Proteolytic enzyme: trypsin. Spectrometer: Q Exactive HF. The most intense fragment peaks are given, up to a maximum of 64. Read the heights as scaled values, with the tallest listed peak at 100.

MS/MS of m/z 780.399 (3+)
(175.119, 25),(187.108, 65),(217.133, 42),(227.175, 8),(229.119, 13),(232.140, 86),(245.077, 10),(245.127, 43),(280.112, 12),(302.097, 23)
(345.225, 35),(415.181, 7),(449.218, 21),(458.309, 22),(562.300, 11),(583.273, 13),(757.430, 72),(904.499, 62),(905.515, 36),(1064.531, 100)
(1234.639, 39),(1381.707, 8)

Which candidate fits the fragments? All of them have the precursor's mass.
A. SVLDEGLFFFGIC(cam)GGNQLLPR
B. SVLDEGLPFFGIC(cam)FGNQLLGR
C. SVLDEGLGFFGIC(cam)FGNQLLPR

B; SVLDEGLPFFGIC(cam)FGNQLLGR.

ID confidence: 90%
Next best: EVLSDGLPFFGIC(cam)FGNQLLGR (confidence 10%)
Identified fragments (first sequence): 175.119 = y1, 187.108 = b2, 217.133 = int(PF-28), 227.175 = int(LL), 229.119 = int(LD), 232.140 = y2, 245.077 = int(DE), 245.127 = int(PF), 302.097 = int(DEG), 345.225 = y3, 415.181 = int(LDEG), 449.218 = int(PFFG), 458.309 = y4, 562.300 = int(PFFGI), 583.273 = b6-18, 757.430 = y7, 904.499 = y8, 1064.531 = y9, 1234.639 = y11, 1381.707 = y12